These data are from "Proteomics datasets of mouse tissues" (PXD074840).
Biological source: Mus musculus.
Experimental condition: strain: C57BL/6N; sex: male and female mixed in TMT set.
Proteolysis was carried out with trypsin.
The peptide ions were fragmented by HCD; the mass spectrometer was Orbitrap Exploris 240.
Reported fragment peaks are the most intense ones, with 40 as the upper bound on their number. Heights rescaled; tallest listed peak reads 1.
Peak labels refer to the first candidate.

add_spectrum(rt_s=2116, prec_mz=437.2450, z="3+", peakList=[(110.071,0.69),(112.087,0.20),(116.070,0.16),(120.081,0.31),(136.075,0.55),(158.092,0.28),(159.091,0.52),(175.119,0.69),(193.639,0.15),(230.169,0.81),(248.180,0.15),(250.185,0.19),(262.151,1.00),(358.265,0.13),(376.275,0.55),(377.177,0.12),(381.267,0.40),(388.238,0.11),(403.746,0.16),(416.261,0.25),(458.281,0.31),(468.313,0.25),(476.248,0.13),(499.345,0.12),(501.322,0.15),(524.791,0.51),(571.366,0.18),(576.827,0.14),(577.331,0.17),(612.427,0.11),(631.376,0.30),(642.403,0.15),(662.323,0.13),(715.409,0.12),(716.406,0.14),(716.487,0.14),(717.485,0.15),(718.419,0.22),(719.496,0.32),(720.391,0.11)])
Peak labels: 175.119 [y1]; 262.151 [y2]; 377.177 [y3]; 476.248 [y4]; 662.323 [y5]; 193.639 [b1^2]; 524.791 [b6^2]; 158.092 [y1-NH3]; 468.313 [b2-NH3]; 631.376 [b3-NH3]; 112.087 [imm. R-NH3]; 136.075 [imm. Y]; 159.091 [imm. W]; 230.169 [whole tag]
Ranking:
- [TMT6plex]-RVYWVDSR | 99%
Formula: C57[13C]4H93N16[15N]O15
Intensity explained: 50%
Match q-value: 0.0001
Measured neutral mass: 1308.713 Da